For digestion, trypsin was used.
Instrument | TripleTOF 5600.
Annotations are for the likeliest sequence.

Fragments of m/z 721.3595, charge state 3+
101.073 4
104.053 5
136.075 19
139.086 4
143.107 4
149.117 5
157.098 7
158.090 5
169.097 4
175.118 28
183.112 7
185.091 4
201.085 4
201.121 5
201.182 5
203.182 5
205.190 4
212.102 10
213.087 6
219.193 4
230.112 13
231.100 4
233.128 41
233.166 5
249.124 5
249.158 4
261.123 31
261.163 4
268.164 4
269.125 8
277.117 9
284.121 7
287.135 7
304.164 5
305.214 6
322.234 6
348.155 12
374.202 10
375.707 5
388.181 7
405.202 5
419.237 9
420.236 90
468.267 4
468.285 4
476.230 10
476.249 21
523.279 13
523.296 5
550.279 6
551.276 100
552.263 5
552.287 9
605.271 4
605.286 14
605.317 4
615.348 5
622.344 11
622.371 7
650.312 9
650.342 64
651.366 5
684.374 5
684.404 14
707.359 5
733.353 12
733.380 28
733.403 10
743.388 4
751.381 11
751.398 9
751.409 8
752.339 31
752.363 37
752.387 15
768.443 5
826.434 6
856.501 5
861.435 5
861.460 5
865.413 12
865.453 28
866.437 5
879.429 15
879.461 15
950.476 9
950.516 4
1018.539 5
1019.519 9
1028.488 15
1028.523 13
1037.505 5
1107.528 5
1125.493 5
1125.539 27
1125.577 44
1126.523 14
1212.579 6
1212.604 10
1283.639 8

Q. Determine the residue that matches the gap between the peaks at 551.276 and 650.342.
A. The step is 99.066; valine (V) has residue mass 99.068 and matches it.

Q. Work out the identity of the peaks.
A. 175.118 = y1 +R | 304.164 = y2 +E | 405.202 = y3 +T | 476.249 = y4 +A | 605.286 = y5 +E | 752.363 = y6 +F | 865.453 = y7 +L | 1028.488 = y8 +Y | 1125.539 = y9 +P | 1212.579 = y10 +S | 1283.639 = y11 +A | 420.236 = b1 +(itraq8)-D | 551.276 = b2 +M | 650.342 = b3 +V | 751.398 = b4 +T | 879.461 = b5 +Q | 950.476 = b6 +A | 1037.505 = b7 +S | 158.090 = y1-NH3 | 287.135 = y2-NH3 | 388.181 = y3-NH3 | 230.112 = y4-NH3++ | 1107.528 = y9-H2O | 733.380 = b4-H2O | 861.435 = b5-H2O | 1019.519 = b7-H2O | 523.279 = a2 | 622.344 = a3 | 157.098 = int(SP-CO) | 183.112 = int(VT-H2O) | 185.091 = int(SP) | 201.085 = int(EA) | 201.121 = int(VT) | 233.128 = int(PY-CO) | 249.124 = int(FE-CO) | 261.123 = int(PY) | 277.117 = int(FE) | 348.155 = int(SPY) | 374.202 = int(PYL) | 650.312 = int(PYLFE) | 104.053 = Imm-M | 136.075 = Imm-Y

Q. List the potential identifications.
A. (itraq8)-DMVTQASPYLFEATER - high, 99%

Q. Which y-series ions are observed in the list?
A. y1, y2, y3, y4, y5, y6, y7, y8, y9, y10 and y11.

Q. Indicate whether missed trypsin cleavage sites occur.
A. No missed sites.

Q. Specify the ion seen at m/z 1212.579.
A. That's y10 at m/z 1212.579, in other words the last 10 residues (SPYLFEATER), charge 1+.